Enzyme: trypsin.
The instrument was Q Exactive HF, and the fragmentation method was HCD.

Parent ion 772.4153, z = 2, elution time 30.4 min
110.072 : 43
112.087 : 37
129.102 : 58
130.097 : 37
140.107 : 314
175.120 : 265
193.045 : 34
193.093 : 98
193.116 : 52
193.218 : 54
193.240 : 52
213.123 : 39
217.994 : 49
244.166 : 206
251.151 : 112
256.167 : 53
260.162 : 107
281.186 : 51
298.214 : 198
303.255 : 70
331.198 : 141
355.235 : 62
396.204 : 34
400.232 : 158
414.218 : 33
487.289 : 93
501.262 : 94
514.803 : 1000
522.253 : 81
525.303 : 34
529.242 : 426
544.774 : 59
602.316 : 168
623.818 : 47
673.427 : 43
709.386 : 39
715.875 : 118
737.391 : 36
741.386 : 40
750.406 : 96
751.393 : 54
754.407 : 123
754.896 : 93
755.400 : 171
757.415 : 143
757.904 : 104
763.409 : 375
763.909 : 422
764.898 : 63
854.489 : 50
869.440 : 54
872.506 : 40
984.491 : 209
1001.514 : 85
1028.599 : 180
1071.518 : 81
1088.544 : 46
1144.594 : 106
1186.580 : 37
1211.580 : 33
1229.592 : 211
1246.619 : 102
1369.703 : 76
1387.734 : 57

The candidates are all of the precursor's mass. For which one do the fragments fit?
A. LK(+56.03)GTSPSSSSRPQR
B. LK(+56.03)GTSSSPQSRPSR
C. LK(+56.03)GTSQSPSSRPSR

LK(+56.03)GTSPSSSSRPQR, option A. Counting the matched b and y ions gives 13 for A, 11 for B and 11 for C.

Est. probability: 90%
Annotation: R-NH3 immonium = 112.087, y1 = 175.120, b2-NH3 = 281.186, b2 = 298.214, b3 = 355.235, y3 = 400.232, y9++ = 501.262, b5-H2O = 525.303, y10++ = 544.774, y12++ = 623.818, b7-H2O = 709.386, y13++ = 715.875, parent-H2O++ = 763.409, parent-NH3++ = 763.909, y9-NH3 = 984.491, y9 = 1001.514, y10-NH3 = 1071.518, y10 = 1088.544, b11 = 1144.594, y12-NH3 = 1229.592, y12 = 1246.619, b13 = 1369.703